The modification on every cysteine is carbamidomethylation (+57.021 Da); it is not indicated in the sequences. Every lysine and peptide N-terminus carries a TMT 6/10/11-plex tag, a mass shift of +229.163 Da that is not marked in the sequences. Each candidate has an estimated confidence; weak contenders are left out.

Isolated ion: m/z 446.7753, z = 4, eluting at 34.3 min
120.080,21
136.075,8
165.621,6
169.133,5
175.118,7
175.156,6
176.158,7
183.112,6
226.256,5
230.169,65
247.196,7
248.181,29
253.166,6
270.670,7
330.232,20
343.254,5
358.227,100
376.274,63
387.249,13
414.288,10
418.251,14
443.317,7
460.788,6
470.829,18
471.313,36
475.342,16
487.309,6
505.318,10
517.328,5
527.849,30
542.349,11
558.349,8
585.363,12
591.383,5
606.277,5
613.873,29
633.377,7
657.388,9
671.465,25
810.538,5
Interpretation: QLSGN[Deamidated]NIRPVVK, probability 0.80 / QLSGNN[Deamidated]IRPVVK, probability 0.20
From protein: Myoferlin (MYOF, Q9NZM1); Position in protein: 210-221; Organism: Homo sapiens; Observed mass: 1783.072 Da
What each peak is, assuming the first: cleaved tag 230.169 | a1 330.232 | b1 358.227 | y1 376.274 | y5++ 414.288 | a2 443.317 | y6++ 470.829 | b2 471.313 | y2 475.342 | y7++ 527.849 | b3 558.349 | y8++ 585.363 | y9++ 613.873 | y10++ 657.388 | y4 671.465 | y5-NH3 810.538

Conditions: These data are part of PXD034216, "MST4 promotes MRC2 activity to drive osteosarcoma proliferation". Biological source: Homo sapiens. The digestion used trypsin. Instrument: Orbitrap Fusion; fragmentation: HCD.